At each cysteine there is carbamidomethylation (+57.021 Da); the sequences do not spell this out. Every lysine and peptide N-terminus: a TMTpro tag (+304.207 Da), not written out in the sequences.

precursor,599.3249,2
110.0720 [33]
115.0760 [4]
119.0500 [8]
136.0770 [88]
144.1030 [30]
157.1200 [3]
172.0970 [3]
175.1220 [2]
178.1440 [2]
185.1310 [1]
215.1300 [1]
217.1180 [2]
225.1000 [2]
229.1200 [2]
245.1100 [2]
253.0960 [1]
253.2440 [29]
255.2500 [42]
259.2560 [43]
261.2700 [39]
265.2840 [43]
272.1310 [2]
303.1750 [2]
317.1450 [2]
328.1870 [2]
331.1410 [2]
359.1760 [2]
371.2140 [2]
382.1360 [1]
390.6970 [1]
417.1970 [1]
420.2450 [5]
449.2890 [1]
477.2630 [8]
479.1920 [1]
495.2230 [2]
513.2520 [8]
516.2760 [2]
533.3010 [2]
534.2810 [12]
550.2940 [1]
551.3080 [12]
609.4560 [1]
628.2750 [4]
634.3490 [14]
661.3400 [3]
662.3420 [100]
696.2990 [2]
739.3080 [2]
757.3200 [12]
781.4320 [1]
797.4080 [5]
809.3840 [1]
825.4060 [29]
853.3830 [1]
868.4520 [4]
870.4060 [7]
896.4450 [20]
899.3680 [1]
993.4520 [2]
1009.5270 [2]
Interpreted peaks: {"b_1+ +D": 420.2450, "b_2+ +G": 477.2630, "b_3+ +G": 534.2810, "b_4+ +Q": 662.3420, "b_5+ +Y": 825.4060, "b_6+ +A": 896.4450, "b_7+ +L": 1009.5270, "b_3-H2O+": 516.2760, "a_4+": 634.3490, "a_5+": 797.4080, "a_6+": 868.4520, "imm(Y)": 136.0770}
Rank 1: DGGQYALVA [firm]
PTMs: only the fixed ones; Formula: C47[13C]7H85N11[15N]2O17; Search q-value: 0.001; Precursor neutral mass: 1196.635 Da; Termini: one end was not made by the enzyme

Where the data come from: organism=Cricetulus griseus. Proteolytic enzyme: trypsin. The instrument used was timsTOF Pro.